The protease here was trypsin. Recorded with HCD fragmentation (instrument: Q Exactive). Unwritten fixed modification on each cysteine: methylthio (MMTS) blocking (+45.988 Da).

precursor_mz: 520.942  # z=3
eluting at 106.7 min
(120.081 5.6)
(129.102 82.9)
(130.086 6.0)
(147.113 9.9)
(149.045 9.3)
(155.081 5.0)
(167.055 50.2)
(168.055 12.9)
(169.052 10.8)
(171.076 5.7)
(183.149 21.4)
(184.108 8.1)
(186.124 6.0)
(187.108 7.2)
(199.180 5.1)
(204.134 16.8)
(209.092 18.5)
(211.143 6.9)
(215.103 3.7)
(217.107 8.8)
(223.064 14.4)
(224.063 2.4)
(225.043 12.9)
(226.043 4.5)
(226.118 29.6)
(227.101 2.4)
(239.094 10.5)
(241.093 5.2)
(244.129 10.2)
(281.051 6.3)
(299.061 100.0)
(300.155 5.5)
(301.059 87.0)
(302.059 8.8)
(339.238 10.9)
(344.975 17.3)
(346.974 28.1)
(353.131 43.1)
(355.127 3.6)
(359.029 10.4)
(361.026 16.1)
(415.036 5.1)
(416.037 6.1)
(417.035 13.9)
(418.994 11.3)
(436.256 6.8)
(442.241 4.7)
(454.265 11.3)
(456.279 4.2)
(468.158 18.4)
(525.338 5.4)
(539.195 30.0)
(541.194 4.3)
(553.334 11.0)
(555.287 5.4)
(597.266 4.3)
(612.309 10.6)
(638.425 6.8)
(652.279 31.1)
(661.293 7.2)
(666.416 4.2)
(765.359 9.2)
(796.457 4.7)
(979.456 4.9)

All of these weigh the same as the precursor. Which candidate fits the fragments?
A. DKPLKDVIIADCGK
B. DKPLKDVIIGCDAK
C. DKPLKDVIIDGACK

The answer is DKPLKDVIIADCGK, option A.

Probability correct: 99%
Matched peaks:
147.113  y1 +K
204.134  y2 +G
353.131  y3 +C
468.158  y4 +D
539.195  y5 +A
652.279  y6 +I
765.359  y7 +I
979.456  y9 +DV
244.129  b2 +DK
454.265  b4 +PL
796.457  b7 +KDV
129.102  y1-18
130.086  y1-17
186.124  y2-18
187.108  y2-17
226.118  b2-18
227.101  b2-17
436.256  b4-18
300.155  int IAD
339.238  int KPL
456.279  int LKDV
553.334  int PLKDV
666.416  int PLKDVI